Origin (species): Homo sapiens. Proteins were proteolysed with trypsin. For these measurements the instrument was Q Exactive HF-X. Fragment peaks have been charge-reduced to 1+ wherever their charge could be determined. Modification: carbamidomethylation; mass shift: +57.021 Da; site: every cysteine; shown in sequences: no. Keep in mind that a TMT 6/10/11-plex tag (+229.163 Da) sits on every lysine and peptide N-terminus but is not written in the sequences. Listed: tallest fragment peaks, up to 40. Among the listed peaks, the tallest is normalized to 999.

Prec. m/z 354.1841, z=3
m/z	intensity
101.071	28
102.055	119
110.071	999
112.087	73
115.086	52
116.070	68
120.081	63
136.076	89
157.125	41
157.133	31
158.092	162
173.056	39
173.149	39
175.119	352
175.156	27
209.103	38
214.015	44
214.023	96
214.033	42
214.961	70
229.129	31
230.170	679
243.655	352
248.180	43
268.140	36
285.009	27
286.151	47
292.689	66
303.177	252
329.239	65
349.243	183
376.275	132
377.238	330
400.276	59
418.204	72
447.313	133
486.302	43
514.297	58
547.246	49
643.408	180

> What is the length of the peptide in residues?
Residues: 7.

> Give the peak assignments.
102.055 -> immonium E | 110.071 -> immonium H | 112.087 -> immonium R-NH3 | 120.081 -> immonium F | 158.092 -> y1-NH3 | 173.056 -> internal DG | 175.119 -> y1 | 229.129 -> y2-NH3 | 230.170 -> tag ion | 286.151 -> y3-NH3 | 303.177 -> y3 | 349.243 -> a1 | 377.238 -> b1 | 418.204 -> y4 | 486.302 -> a2 | 514.297 -> b2 | 547.246 -> y5

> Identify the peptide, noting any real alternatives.
FHEDGAR, 98%

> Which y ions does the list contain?
y1, y3, y4 and y5.